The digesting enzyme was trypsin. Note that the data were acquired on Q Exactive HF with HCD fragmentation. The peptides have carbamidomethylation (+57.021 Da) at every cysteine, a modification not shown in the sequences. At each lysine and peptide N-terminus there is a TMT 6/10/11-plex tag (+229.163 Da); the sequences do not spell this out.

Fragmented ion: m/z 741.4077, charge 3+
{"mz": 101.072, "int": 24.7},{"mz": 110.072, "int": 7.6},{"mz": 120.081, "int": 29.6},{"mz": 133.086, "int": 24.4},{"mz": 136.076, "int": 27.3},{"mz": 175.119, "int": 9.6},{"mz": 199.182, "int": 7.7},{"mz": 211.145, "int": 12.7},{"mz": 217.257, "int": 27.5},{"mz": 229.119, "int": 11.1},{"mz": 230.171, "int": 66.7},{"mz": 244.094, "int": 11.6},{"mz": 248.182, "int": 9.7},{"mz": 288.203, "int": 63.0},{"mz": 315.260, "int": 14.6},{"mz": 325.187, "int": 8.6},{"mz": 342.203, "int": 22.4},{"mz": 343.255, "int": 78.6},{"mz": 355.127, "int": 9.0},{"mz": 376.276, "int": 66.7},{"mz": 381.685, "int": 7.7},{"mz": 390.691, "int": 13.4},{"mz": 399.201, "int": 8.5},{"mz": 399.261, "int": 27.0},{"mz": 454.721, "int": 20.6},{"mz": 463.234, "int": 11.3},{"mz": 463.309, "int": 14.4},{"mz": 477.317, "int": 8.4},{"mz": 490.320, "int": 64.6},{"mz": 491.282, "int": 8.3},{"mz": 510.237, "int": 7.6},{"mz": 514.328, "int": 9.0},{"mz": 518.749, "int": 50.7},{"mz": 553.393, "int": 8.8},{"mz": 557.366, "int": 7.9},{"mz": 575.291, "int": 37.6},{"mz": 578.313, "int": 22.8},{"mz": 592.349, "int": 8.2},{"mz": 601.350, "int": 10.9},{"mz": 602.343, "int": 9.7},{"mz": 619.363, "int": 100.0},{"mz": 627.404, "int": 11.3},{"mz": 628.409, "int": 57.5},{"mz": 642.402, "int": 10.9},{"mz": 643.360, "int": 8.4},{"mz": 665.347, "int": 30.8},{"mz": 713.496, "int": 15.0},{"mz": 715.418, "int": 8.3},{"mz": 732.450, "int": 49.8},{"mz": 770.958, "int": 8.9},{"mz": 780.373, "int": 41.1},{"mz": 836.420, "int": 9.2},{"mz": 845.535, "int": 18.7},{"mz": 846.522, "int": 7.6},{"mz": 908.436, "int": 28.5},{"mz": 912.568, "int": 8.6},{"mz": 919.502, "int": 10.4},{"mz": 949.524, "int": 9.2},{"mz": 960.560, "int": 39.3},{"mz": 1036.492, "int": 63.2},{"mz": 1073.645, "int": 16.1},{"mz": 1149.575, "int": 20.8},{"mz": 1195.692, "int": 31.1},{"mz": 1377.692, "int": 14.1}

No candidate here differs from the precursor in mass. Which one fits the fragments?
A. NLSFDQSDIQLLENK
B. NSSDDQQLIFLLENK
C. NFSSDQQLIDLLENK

Candidate C, NFSSDQQLIDLLENK.

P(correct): 99%
Labelled peaks:
ion	m/z
y(3)	619.363
tag ion	230.171
y(1)	376.276
y(2)	490.320
b(7)	1036.492
y(4)	732.450
b(5)	780.373
y(6)	960.560
b(4)	665.347
imm F	120.081
b(6)	908.436
imm Q	101.072
b(3)	578.313
internal LID	342.203
b(8)	1149.575
y(5)	845.535
y(7)	1073.645
b(10)	1377.692
internal DQ	244.094
internal ID	229.119
y(3)-H2O	601.350
y(3)-NH3	602.343
b(2)	491.282
y(4)-NH3	715.418